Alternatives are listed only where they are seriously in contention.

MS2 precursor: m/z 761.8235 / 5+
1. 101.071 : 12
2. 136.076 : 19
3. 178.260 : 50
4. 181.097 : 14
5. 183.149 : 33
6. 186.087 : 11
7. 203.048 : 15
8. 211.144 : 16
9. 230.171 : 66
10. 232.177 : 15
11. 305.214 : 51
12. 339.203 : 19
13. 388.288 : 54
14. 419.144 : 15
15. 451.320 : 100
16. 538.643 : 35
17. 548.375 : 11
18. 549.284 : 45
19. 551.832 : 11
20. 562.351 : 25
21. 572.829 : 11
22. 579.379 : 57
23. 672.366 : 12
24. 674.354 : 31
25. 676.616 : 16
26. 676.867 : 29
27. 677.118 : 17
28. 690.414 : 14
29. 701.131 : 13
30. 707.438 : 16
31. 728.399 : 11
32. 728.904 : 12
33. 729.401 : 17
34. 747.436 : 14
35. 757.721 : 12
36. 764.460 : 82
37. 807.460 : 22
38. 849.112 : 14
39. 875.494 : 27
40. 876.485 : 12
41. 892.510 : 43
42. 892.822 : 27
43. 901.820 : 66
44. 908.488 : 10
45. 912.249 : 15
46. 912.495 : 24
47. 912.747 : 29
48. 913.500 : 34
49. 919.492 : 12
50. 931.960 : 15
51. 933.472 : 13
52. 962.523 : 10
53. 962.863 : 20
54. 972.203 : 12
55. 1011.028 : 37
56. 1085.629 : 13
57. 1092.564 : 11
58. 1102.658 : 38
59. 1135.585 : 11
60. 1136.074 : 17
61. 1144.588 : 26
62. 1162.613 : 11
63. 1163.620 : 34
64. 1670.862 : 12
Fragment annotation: y1+ (451.320), y2+ (579.379), y3+ (707.438), y4+ (764.460), y5+ (892.510), y7+ (1102.658), y7++ (551.832), b2+ (549.284), b4++ (572.829), b8++ (807.460), b8+++ (538.643), b11++ (1011.028), b11+++ (674.354), b12++ (1092.564), b13++ (1136.074), b13+++ (757.721), b14+++ (901.820), y2-NH3+ (562.351), y3-NH3+ (690.414), y4-NH3+ (747.436), y5-NH3+ (875.494), y7-NH3+ (1085.629), PI-CO internal (183.149), QG internal (186.087), PI internal (211.144), PIQ internal (339.203), imm. Q (101.071), imm. Y (136.076), intact tag (305.214)
Best hit: (+304.21)-EDYK(+304.21)VRVDEYDYSK(+304.21)PIQGQQK(+304.21) (almost certain, 99%)
Mods: a TMTpro tag on the N-terminus, a TMTpro tag on K4, a TMTpro tag on K14 and a TMTpro tag on K21; Chemical formula: C146[13C]28H274N34[15N]8O51; Theoretical neutral mass: 3804.0840 Da; Precursor error: -0.8 ppm; Matched intensity: 56%; Bond coverage: 12 of 20; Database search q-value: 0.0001; Protein: Succinate dehydrogenase [ubiquinone] flavoprotein subunit, mitochondrial (Sdha, Q8K2B3); Protein's organism: Mus musculus; Observed mass: 3804.081 Da

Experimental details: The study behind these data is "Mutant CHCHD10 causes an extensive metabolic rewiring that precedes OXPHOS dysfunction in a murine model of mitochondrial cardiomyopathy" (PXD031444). The sample derives from Mus musculus. The proteins had been digested by trypsin. MS2 spectra: HCD, acquired on Orbitrap Fusion Lumos.